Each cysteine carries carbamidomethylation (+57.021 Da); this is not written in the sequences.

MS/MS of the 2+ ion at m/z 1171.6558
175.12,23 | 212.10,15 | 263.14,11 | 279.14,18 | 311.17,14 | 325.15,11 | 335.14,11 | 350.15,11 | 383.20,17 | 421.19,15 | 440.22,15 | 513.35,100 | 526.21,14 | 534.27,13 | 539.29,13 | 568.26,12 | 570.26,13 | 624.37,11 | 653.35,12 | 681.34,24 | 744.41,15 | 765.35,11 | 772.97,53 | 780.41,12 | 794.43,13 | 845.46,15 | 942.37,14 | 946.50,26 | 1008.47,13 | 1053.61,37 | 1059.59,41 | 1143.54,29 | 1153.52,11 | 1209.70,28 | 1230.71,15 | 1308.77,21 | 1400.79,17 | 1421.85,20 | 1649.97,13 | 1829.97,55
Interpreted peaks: 311.17 (int. PNV), 383.20 (b4), 440.22 (int. LDPN), 539.29 (int. PNVEV), 1053.61 (y9), 1209.70 (y11), 1308.77 (y12), 1421.85 (y13), 1649.97 (y15)
Peptide: GPLDPNVEVIVGVPAIYLSYVK
Assignment confidence: probable, 90%
Molecular formula: C111H176N24O31 | Error: +1.6 ppm | Cleavages seen: 6 of 21 | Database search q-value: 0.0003 | Precursor neutral mass: 2341.297 Da

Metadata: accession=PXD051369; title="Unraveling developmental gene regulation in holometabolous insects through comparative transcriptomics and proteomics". The sample was obtained from Bombyx mori. Conditions of this sample: material: whole animal; time: egg, freshly laid (white); stage: egg. Enzymatic digestion was performed using trypsin. Fragment spectra were generated by HCD and measured on Orbitrap Exploris 480.